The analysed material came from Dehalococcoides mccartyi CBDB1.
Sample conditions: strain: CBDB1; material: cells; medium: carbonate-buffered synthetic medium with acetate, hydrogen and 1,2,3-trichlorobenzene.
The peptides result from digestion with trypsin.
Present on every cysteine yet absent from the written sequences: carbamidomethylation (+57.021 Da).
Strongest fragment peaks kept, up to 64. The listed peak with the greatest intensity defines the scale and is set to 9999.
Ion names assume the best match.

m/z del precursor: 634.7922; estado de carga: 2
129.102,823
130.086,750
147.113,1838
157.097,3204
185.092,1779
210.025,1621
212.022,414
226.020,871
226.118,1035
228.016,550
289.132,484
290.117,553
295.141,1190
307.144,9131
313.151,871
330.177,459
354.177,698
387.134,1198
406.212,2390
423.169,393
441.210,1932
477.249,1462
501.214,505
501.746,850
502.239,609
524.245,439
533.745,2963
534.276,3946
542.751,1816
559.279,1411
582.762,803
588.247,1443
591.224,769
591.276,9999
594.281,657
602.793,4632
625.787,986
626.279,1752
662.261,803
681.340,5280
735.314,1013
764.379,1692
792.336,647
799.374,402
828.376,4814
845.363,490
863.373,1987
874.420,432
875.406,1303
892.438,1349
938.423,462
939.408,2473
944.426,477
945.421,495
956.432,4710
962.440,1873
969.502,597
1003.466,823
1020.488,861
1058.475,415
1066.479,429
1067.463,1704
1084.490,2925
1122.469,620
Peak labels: 147.113 = y1+ | 307.144 = y2+ | 406.212 = y3+ | 477.249 = y4+ | 534.276 = y5+ | 681.340 = y6+ | 828.376 = y7+ | 956.432 = y8+ | 1084.490 = y9+ | 542.751 = y9++ | 591.276 = y10++ | 185.092 = b2+ | 313.151 = b3+ | 441.210 = b4+ | 588.247 = b5+ | 735.314 = b6+ | 792.336 = b7+ | 863.373 = b8+ | 962.440 = b9+ | 1122.469 = b10+ | 129.102 = y1-H2O+ | 130.086 = y1-NH3+ | 289.132 = y2-H2O+ | 290.117 = y2-NH3+ | 764.379 = y7-CH4SO+ | 892.438 = y8-CH4SO+ | 939.408 = y8-NH3+ | 1020.488 = y9-CH4SO+ | 1067.463 = y9-NH3+ | 559.279 = y10-CH4SO++ | 582.762 = y10-NH3++ | 295.141 = b3-H2O+ | 524.245 = b5-CH4SO+ | 799.374 = b8-CH4SO+ | 845.363 = b8-H2O+ | 944.426 = b9-H2O+ | 945.421 = b9-NH3+ | 1058.475 = b10-CH4SO+ | 157.097 = a2+ | 602.793 = precursor-CH4SO++ | 625.787 = precursor-H2O++ | 626.279 = precursor-NH3++ | 226.118 = int. PQ | 354.177 = int. PQQ | 423.169 = int. QM[Oxidation]F | 501.214 = int. PQQM[Oxidation]
Peptide call: SPQQM[Oxidation]FGAVCK
Probability correct: 0.99
Next best: none in contention
Elemental formula: C53H85N15O17S2
Share of listed intensity explained: 85%
Protein match: [Fe] hydrogenase, large subunit HymC (hymC, A0A916NU51)
Species: Dehalococcoides mccartyi
Measured neutral mass: 1267.570 Da
Order not fixed by the main ion series: none